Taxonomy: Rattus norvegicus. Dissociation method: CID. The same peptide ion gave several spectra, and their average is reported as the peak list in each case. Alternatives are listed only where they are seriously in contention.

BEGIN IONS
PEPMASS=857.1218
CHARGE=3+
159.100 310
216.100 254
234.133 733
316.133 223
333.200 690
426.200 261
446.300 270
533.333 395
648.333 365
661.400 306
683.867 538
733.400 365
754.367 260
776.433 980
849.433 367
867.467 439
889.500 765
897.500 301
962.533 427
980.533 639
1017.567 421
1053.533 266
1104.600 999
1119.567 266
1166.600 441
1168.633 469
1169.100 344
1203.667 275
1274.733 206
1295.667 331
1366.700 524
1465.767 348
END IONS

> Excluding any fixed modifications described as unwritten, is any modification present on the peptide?
No, none to report.

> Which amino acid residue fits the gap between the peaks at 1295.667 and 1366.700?
They sit 71.033 apart, and that matches alanine (A) (residue mass 71.037).

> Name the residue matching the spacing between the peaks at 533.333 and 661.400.
The residue matching the gap of 128.067 is glutamine (Q), residue mass 128.059.

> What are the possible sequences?
ELSSLHSLLWEAVSQLDQSIVSK
Match confidence: firm

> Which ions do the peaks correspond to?
333.200 y3, 446.300 y4, 533.333 y5, 661.400 y6, 776.433 y7, 889.500 y8, 1017.567 y9, 1104.600 y10, 1203.667 y11, 1274.733 y12, 754.367 b7, 867.467 b8, 980.533 b9, 1166.600 b10, 1295.667 b11, 648.333 b11^2, 1366.700 b12, 683.867 b12^2, 1465.767 b13, 733.400 b13^2, 897.500 b16^2, 1168.633 b21^2, 849.433 b8-H2O, 962.533 b9-H2O, 1053.533 b19-H2O^2, 216.100 int. SQ, 316.133 int. WE

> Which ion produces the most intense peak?
The ion y10 gives the peak at m/z 1104.600; it corresponds to the last 10 residues (SQLDQSIVSK), charge 1+.

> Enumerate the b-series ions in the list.
b7, b8, b9, b10, b11, b12, b13, b16 and b21.

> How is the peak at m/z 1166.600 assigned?
m/z 1166.600 = b10; the first 10 residues (ELSSLHSLLW), charge 1+.